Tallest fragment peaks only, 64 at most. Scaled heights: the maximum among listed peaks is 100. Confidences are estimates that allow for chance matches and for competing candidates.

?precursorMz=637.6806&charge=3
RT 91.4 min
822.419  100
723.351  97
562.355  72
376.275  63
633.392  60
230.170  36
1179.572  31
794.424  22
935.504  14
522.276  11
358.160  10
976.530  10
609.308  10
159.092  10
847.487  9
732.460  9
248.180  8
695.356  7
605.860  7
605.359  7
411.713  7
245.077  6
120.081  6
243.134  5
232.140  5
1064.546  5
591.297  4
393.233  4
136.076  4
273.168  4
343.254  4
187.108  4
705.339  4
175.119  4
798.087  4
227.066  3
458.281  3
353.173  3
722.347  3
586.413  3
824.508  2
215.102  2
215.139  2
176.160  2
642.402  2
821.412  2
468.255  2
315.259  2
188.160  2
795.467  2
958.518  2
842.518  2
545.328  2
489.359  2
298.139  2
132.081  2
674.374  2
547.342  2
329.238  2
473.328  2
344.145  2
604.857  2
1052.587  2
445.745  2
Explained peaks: immonium Y 136.076 | immonium W 159.092 | int DV-CO 187.108 | int DV 215.102 | int IE-CO 215.139 | int ED-H2O 227.066 | tag ion 230.170 | int IE 243.134 | int ED 245.077 | y2-NH3 2+ 273.168 | int EDV 344.145 | int IED 358.160 | y1 376.275 | b1 393.233 | b2 522.276 | y2-NH3 545.328 | y2 562.355 | b3-H2O 591.297 | b3 609.308 | y3 633.392 | a4 695.356 | b4-H2O 705.339 | b4 723.351 | y4 732.460 | a5 794.424 | b5 822.419 | y5 847.487 | b6 935.504 | y6-H2O 958.518 | y6 976.530 | b7 1064.546 | b8 1179.572
Sequences that fit:
1. [TMT6plex]-YESNVIEDVAWK[TMT6plex]: 99%
Modified residues: a TMT 6/10/11-plex tag on the N-terminus and a TMT 6/10/11-plex tag on K12
Monoisotopic mass: 1910.0191 Da
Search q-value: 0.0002
Organism: Drosophila melanogaster
Measured neutral mass: 1910.020 Da

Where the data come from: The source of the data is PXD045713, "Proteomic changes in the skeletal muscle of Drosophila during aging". In terms of species, the sample is from Drosophila melanogaster. Sample details: run type: fraction series; strain: w1118; material: thorax (skeletal muscle), male; mixed conditions: age 1 week and 8 weeks; fraction: 13. The proteins were cleaved with trypsin. Instrument used: Orbitrap Fusion. Fragmentation used: HCD.